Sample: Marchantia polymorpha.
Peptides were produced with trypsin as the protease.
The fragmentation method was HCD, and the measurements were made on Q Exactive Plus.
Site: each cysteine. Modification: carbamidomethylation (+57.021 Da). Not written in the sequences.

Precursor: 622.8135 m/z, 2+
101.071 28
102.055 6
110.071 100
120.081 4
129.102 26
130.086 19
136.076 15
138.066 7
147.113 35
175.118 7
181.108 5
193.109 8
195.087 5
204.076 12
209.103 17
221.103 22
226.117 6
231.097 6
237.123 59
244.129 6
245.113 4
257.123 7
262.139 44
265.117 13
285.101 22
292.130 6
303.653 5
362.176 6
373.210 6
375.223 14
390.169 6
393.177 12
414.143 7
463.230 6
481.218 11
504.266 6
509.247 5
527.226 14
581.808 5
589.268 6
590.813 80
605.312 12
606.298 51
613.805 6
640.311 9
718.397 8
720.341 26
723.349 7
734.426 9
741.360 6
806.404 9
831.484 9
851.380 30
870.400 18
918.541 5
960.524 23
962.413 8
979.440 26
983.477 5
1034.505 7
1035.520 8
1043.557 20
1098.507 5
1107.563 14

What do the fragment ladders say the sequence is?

The neutral mass is 1243.612 Da for the 2+ precursor at m/z 622.8135.

With water plus a proton (19.018) as the starting point, the y ladder from the C-terminus reads:
y1 147.113: +128.095 = K
y2 262.139: +115.026 = D
y3 375.223: +113.084 = L/I
y4 504.266: +129.043 = E
y5 605.312: +101.046 = T
y6 718.397: +113.085 = L/I
y7 831.484: +113.087 = L/I
y8 960.524: +129.040 = E
y9 1107.563: +147.039 = M(+15.99)
From: last y ion; to: whole peptide (MH+); difference: 137.06 = H

b-ion series, N-terminus onward, starting at 1.007 (a proton):
b2 285.101: +284.094 = a mass that would fit H + M(+15.99)
b3 414.143: +129.042 = E
b4 527.226: +113.083 = L/I
b5 640.311: +113.085 = L/I
b6 741.360: +101.049 = T
b7 870.400: +129.040 = E
b8 983.477: +113.077 = L/I
b9 1098.507: +115.030 = D
Beyond the last b ion, up to the whole peptide (MH+, less water): 128.10 = K

HM(ox)EIITEIDK is the matched peptide, and its calculated mass is 1243.612 Da. The mass differences alone cannot distinguish L from I.

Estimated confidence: confident
Assigned peaks: y1 +K (147.11); y2 +D (262.14); y3 +I (375.22); y4 +E (504.27); y5 +T (605.31); y6 +I (718.40); y7 +I (831.48); y8 +E (960.52); y9 +M(ox) (1107.56); b2 +HM(ox) (285.10); b3 +E (414.14); b4 +I (527.23); b5 +I (640.31); b6 +T (741.36); b7 +E (870.40); b8 +I (983.48); b9 +D (1098.51); y1-H2O (129.10); y1-NH3 (130.09); y2-H2O (244.13); y2-NH3 (245.11); y9-CH4SO (1043.56); b2-CH4SO (221.10); b4-CH4SO (463.23); b6-H2O (723.35); b6-H2O^2+ (362.18); b7-CH4SO (806.40); parent-CH4SO^2+ (590.81); parent-H2O^2+ (613.81); int M(ox)EI (390.17); immonium E (102.06); immonium H (110.07)
Another precursor seems to contribute: TYQMNPGNYR (2+), giving y1 (175.12); b2 (265.12); b3 (393.18); y4 (509.25); y5 (606.30); y6 (720.34); y7 (851.38); y8 (979.44)